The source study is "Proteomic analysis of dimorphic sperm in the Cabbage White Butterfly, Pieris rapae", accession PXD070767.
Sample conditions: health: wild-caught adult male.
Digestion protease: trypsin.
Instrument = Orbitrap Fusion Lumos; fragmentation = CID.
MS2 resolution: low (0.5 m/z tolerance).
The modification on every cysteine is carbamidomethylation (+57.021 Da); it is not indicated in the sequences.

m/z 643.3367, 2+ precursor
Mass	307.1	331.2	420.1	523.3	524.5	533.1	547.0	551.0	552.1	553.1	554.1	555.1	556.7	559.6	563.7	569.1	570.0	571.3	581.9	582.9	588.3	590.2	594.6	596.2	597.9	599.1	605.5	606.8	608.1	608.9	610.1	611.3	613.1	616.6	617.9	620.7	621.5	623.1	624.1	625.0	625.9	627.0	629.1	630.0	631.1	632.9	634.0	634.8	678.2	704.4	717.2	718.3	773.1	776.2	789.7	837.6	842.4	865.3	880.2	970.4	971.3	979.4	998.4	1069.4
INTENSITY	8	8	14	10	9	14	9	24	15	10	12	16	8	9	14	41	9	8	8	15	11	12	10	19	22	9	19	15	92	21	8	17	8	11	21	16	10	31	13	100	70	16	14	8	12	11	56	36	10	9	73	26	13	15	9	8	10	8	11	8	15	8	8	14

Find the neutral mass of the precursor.
1284.659 Da, found by subtracting 1.00728 from the m/z and multiplying the difference by 2.

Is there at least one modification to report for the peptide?
No modifications to list.

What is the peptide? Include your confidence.
* SEVEYYALLAK (0.95)

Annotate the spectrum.
331.2: y(3), 590.2: b(5)-H2O, 608.1: b(5), 634.0: parent-H2O²⁺, 842.4: b(7), 970.4: y(8)

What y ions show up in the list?
y3 and y8.

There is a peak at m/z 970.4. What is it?
The ion at m/z 970.4 is y(8), corresponding to the last 8 residues (EYYALLAK), charge 1+.

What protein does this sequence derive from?
Large ribosomal subunit protein eL30 (PIBRA_LOCUS7426, A0A9P0TLP9, Pieris brassicae), residues 58 to 68.

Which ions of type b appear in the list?
b5 and b7.